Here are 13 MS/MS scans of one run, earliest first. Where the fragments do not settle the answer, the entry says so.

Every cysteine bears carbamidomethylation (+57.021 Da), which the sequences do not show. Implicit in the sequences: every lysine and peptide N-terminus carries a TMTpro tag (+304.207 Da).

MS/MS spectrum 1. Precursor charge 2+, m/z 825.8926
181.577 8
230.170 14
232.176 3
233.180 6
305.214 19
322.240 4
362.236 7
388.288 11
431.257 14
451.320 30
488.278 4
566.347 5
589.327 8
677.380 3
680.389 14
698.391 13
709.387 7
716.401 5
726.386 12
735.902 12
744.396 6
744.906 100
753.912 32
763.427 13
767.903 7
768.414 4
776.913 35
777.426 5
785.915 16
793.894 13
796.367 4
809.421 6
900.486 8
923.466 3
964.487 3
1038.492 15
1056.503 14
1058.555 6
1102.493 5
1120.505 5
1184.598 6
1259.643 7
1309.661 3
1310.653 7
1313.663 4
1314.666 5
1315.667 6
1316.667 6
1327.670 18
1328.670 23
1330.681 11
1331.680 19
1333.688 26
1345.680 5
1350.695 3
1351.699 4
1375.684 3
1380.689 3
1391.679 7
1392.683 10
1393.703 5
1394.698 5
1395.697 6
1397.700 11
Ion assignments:
ion	m/z
y1	451.320
y2	566.347
y3	680.389
y5	964.487
b1	362.236
y4-CH4SO	763.427
y4-H2O	809.421
y5-CH4SO	900.486
y7-CH4SO	1058.555
b2-H3PO4	431.257
b3-H3PO4	488.278
b4-H3PO4	589.327
b5-H3PO4	726.386
b8-H3PO4	1102.493
prec-CH4SO(2+)	793.894
whole tag	305.214
Candidate: GS[Phospho]GTHM[Oxidation]NDK [0.95] / GSGT[Phospho]HM[Oxidation]NDK [0.05]
The fragments leave the site open.
Matched intensity: 24%

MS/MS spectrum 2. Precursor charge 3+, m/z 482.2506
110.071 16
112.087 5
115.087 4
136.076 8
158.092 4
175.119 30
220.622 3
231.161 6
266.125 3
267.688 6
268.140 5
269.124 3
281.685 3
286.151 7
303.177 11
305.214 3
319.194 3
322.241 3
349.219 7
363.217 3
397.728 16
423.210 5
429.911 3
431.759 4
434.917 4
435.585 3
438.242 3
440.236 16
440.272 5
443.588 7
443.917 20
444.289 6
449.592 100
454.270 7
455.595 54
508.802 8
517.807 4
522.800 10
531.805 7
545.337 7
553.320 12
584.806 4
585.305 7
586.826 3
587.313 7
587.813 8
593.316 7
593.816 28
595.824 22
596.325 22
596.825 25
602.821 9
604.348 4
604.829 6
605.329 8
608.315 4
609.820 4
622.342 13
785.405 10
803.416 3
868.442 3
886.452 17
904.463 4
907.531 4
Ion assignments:
ion	m/z
y1	175.119
y2	303.177
y3	440.236
y3(2+)	220.622
y4	553.320
b1(2+)	231.161
b2(2+)	281.685
b3(2+)	363.217
y1-NH3	158.092
y2-NH3	286.151
y3-NH3	423.210
y5-H3PO4	622.342
y6-H3PO4	785.405
y7-H3PO4	886.452
b2-NH3	545.337
b4-H3PO4(2+)	397.728
b5-H3PO4	907.531
b5-H3PO4(2+)	454.270
b6-H3PO4(2+)	522.800
b7-H3PO4(2+)	586.826
prec-H3PO4(3+)	449.592
int. HQ	266.125
Imm-H	110.071
Imm-R-NH3	112.087
Imm-Y	136.076
whole tag	305.214
Candidate: RTYS[Phospho]LHQR [0.99]
Matched intensity: 49%

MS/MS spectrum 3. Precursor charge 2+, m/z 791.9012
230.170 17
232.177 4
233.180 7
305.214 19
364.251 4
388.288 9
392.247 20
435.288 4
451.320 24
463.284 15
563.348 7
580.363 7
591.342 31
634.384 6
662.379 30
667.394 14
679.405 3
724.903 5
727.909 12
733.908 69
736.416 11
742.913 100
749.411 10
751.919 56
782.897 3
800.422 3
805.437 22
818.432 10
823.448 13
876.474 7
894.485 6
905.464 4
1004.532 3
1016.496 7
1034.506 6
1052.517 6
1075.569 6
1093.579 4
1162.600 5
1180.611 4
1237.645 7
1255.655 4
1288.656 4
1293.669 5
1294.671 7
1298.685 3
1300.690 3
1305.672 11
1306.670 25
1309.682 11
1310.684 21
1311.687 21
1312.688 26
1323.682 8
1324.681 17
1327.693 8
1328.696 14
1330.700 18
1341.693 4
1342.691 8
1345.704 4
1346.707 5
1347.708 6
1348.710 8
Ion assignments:
ion	m/z
y1	451.320
y2	580.363
y3	667.394
b1	392.247
b2	463.284
b3	591.342
b4	662.379
b5	749.411
y4-H3PO4	736.416
y5-H3PO4	823.448
y6-H3PO4	894.485
y8-H3PO4	1093.579
b6-H3PO4	818.432
b7-H3PO4	905.464
b8-H3PO4	1034.506
a1	364.251
a2	435.288
a3	563.348
a4	634.384
prec-H3PO4(2+)	742.913
prec-H2O(2+)	782.897
whole tag	305.214
Candidate: SAQASS[Phospho]SEK [0.98]
Matched intensity: 42%
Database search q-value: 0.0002

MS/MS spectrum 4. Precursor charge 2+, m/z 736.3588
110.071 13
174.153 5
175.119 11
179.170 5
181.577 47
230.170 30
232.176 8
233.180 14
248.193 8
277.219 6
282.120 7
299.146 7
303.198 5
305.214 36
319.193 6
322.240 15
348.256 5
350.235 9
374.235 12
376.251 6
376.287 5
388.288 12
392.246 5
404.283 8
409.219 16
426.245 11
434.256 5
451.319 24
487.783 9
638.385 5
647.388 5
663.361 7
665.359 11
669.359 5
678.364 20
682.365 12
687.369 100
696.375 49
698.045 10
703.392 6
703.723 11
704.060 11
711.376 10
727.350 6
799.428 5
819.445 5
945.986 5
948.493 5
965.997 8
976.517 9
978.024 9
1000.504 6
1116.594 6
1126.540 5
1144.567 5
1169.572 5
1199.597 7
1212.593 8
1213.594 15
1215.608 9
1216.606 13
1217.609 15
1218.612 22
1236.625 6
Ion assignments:
ion	m/z
y1	175.119
y4	426.245
y7	711.376
y10	1000.504
y4-NH3	409.219
b4-H3PO4	663.361
b7-H3PO4	948.493
prec-H3PO4(2+)	687.369
prec-H2O(2+)	727.350
whole tag	305.214
Candidate: S[Phospho]TSTPTSPGPR [0.50] / STST[Phospho]PTSPGPR [0.20] / STS[Phospho]TPTSPGPR [0.10] / ST[Phospho]STPTSPGPR [0.05]
The fragments leave the site open.

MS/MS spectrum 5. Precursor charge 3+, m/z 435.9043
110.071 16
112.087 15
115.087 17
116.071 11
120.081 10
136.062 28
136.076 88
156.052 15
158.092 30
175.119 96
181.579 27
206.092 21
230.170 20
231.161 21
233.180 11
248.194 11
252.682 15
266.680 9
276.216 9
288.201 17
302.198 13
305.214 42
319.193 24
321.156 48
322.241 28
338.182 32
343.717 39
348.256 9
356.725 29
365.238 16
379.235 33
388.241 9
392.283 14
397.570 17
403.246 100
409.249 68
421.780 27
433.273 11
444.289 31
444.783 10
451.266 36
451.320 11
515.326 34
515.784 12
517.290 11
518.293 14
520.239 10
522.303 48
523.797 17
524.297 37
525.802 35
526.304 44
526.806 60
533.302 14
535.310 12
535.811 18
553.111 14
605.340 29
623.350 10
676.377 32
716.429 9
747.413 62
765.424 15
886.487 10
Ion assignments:
ion	m/z
y1	175.119
y2	338.182
y3	451.266
y4	522.303
b1(2+)	231.161
b2(2+)	266.680
b3(2+)	302.198
y1-NH3	158.092
y2-NH3	321.156
y5-H3PO4	605.340
y6-H3PO4	676.377
y7-H3PO4	747.413
b2-NH3	515.326
b4-H3PO4(2+)	343.717
b5-H3PO4(2+)	379.235
prec-H3PO4(3+)	403.246
Imm-R-NH3	112.087
Imm-Y	136.076
whole tag	305.214
Candidate: RAAT[Phospho]AIYR [0.99]
Matched intensity: 48%
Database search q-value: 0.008

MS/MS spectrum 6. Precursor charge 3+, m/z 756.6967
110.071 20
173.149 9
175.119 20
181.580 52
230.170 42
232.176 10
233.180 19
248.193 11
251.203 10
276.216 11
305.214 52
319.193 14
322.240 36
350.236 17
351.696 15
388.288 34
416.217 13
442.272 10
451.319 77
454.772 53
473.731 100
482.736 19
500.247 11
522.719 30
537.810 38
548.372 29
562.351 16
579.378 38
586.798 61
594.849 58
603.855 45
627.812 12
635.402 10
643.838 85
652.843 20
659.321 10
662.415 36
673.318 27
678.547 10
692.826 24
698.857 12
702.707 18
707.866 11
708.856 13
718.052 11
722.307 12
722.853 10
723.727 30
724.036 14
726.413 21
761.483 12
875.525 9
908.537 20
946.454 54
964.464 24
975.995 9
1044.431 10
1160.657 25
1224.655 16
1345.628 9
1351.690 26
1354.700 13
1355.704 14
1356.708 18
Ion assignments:
ion	m/z
y1	451.319
y2	579.378
y3	726.413
y8	1224.655
b6	1044.431
b6(2+)	522.719
b10(2+)	722.307
y2-NH3	562.351
y3-CH4SO	662.415
y4-CH4SO	761.483
y5-CH4SO	875.525
y8-CH4SO	1160.657
b4-H3PO4(2+)	351.696
b5-H3PO4(2+)	416.217
b6-H3PO4	946.454
b6-H3PO4(2+)	473.731
b10-H3PO4	1345.628
b10-H3PO4(2+)	673.318
b11-H3PO4(2+)	722.853
prec-H3PO4(3+)	724.036
whole tag	305.214
Candidate: RDGS[Phospho]EDPSTNVM[Oxidation]QK [0.99]
Matched intensity: 37%
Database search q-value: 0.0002

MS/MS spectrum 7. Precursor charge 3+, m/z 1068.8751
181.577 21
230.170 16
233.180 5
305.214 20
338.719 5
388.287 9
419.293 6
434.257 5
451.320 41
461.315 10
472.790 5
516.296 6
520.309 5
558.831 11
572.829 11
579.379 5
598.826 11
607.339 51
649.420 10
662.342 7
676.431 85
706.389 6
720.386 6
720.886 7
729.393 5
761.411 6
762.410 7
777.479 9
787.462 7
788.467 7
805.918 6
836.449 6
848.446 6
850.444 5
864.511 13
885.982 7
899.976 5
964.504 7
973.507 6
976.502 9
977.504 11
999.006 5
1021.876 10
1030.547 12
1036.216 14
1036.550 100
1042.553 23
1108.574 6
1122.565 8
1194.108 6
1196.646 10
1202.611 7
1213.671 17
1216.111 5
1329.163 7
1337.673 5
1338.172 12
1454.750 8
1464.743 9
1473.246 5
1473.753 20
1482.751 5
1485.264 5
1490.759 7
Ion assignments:
ion	m/z
y1	451.320
y2	579.379
y3	676.431
y3(2+)	338.719
y4	777.479
y5	864.511
b1	461.315
b4	788.467
b5(2+)	472.790
b7(2+)	572.829
b8-H3PO4	1213.671
b8-H3PO4(2+)	607.339
b10-H3PO4(2+)	720.386
b20-H3PO4(2+)	1216.111
prec-H3PO4(3+)	1036.216
whole tag	305.214
b10-H3PO4(2+)+i	720.886
Candidate: RAQQRAES[Phospho]PETSAVESTQSTPQK [0.95]
Matched intensity: 39%

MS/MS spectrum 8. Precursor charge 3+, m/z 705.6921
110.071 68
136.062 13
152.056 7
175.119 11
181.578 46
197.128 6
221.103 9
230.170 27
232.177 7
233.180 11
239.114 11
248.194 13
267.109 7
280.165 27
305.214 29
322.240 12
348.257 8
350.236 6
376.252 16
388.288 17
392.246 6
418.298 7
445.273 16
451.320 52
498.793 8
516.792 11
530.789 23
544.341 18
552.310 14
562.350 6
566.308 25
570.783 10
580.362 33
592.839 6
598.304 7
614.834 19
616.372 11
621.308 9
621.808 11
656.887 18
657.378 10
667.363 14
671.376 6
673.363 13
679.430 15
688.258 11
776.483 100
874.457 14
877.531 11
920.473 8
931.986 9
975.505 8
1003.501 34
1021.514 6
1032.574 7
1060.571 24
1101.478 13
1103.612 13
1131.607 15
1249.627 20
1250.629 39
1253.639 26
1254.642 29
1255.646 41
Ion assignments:
ion	m/z
y1	451.320
y2	580.362
y3	679.430
y4	776.483
y5	877.531
b1	376.252
b7	1101.478
y2-H2O	562.350
y6-H2O(2+)	498.793
y8-NH3	1255.646
b2-H3PO4	445.273
b3-H3PO4	544.341
b6-H3PO4	874.457
b7-H3PO4	1003.501
b8-H3PO4(2+)	570.783
b9-H3PO4(2+)	621.308
a1	348.257
int. PV	197.128
int. HT-H2O	221.103
int. HT	239.114
int. EH	267.109
Imm-H	110.071
whole tag	305.214
b9-H3PO4(2+)+i	621.808
Candidate: AS[Phospho]VSNEEHTPVEK [0.95]
Matched intensity: 48%

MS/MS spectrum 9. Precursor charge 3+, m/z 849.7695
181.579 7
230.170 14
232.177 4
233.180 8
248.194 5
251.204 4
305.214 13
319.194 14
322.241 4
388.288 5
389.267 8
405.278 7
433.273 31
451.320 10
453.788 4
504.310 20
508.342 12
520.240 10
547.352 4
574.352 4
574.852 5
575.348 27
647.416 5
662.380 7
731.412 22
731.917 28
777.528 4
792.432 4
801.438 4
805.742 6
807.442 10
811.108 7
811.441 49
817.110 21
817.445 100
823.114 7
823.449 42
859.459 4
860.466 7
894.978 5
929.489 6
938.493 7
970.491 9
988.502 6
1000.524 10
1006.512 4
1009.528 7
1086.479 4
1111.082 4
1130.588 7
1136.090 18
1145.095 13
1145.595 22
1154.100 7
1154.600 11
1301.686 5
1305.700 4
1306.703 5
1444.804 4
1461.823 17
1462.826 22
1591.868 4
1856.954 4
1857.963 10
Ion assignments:
ion	m/z
y1	451.320
y2	508.342
y4	777.528
y4(2+)	389.267
y5(2+)	453.788
y7(2+)	574.852
y10	1461.823
y10(2+)	731.412
b1	433.273
b2	504.310
b3	575.348
b4	662.380
b7	1086.479
y3-NH3	647.416
y10-NH3	1444.804
b6-H3PO4	859.459
b7-H3PO4	988.502
a1	405.278
a3	547.352
prec-H3PO4(3+)	817.110
whole tag	305.214
y10(2+)+i	731.917
y10+i	1462.826
Candidate: QAASS[Phospho]QEPSELEELRGK [0.95]
Matched intensity: 37%
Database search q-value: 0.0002

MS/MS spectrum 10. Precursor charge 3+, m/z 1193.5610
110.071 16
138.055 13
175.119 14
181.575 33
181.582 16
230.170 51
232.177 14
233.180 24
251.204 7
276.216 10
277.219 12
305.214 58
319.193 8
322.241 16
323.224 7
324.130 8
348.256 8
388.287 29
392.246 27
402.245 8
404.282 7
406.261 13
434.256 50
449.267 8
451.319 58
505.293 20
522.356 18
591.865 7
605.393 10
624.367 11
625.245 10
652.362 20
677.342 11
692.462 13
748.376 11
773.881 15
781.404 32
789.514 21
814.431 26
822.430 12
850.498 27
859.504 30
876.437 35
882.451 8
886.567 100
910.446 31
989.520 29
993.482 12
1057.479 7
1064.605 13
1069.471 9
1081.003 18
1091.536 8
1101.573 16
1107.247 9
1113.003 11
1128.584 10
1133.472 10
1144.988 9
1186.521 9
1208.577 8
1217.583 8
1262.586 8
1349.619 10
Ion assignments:
ion	m/z
y1	451.319
b1	434.256
b3	677.342
b4	748.376
b5	876.437
b6	989.520
b11(2+)	773.881
y3-CH4SO	605.393
y3-NH3	652.362
y7-CH4SO	1064.605
a1	406.261
int. HGE	324.130
int. PPDEAD	625.245
Imm-H	110.071
whole tag	305.214
Candidate: ENEAQLPHHGEPPDEADLS[Phospho]PQSFAM[Oxidation]K [0.70] / ENEAQLPHHGEPPDEADLSPQS[Phospho]FAM[Oxidation]K [0.20]
The fragments leave the site open.

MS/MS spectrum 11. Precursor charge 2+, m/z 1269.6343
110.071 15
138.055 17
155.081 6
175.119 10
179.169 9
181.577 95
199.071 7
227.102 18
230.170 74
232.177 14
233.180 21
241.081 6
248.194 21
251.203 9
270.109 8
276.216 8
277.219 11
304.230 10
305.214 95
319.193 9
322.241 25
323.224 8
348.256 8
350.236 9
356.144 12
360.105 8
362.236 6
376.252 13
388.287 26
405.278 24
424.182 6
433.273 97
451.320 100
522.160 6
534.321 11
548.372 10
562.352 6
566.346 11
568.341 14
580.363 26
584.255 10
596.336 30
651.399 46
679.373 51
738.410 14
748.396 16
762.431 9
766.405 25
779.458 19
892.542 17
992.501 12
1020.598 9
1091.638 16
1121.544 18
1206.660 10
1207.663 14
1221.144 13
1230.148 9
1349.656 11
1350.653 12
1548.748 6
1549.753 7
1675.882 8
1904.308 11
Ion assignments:
ion	m/z
y1	451.320
y2	580.363
y3	651.399
y4	779.458
y5	892.542
y6	1020.598
y7	1091.638
y8	1206.660
b1	433.273
b2	596.336
y2-H2O	562.352
y4-NH3	762.431
b3-H3PO4	679.373
b4-H3PO4	766.405
b6-H3PO4	992.501
b7-H3PO4	1121.544
b9-H3PO4	1349.656
b11-H3PO4	1548.748
a1	405.278
a2	568.341
int. PE	227.102
int. PEE	356.144
int. PEEID	584.255
whole tag	305.214
y8+i	1207.663
b9-H3PO4+i	1350.653
b11-H3PO4+i	1549.753
Candidate: QYT[Phospho]SPEEIDAQLQAEK [0.65] / QYTS[Phospho]PEEIDAQLQAEK [0.35]
The fragments leave the site open.

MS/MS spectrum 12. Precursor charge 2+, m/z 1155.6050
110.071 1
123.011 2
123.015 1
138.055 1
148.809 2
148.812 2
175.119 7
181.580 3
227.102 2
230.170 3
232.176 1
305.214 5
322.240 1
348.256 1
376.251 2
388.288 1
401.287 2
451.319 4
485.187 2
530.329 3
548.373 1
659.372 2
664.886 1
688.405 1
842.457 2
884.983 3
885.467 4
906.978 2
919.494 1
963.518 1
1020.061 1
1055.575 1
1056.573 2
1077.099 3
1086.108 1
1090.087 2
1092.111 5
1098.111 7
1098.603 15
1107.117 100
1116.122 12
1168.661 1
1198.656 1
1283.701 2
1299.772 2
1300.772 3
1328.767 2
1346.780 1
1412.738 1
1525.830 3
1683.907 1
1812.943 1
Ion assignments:
ion	m/z
y1	175.119
y3	401.287
y4	530.329
y5	659.372
y7	885.467
y9	1055.575
y10	1168.661
b1	376.251
b4-H3PO4	688.405
a1	348.256
whole tag	305.214
Candidate: AS[Phospho]SRLENLGIPEEELLR [0.45] / ASS[Phospho]RLENLGIPEEELLR [0.45]
The fragments leave the site open.

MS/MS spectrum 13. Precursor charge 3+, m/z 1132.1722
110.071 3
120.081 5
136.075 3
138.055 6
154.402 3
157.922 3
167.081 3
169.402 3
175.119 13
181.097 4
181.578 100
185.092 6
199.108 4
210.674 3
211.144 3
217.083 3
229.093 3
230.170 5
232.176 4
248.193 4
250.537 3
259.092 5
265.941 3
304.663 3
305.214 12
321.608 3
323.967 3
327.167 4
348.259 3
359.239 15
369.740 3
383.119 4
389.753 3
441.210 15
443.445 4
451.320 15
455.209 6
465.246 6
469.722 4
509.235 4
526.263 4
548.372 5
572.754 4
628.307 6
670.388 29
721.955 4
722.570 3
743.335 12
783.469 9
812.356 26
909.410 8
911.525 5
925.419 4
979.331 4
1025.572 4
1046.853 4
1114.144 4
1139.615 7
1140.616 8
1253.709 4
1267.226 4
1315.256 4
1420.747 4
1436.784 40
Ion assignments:
ion	m/z
y1	175.119
y3	359.239
y6	670.388
y7	783.469
y8	911.525
y9	1025.572
y10	1139.615
y13	1436.784
b1	465.246
b2	628.307
b3	743.335
b4-H3PO4	812.356
b5-H3PO4	909.410
int. PSLNN	526.263
Imm-Y	136.075
whole tag	305.214
y10+i	1140.616
Candidate: CYDS[Phospho]PPSS[Phospho]PEM[Oxidation]NIPSLNNQLPVDAIR [0.75] / CYDS[Phospho]PPS[Phospho]SPEM[Oxidation]NIPSLNNQLPVDAIR [0.20]
The fragments leave the site open.

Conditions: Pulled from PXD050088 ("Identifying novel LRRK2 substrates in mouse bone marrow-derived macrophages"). Sample: Mus musculus. The peptides come from proteins digested with trypsin. Instrument: Orbitrap Eclipse (fragmentation by HCD).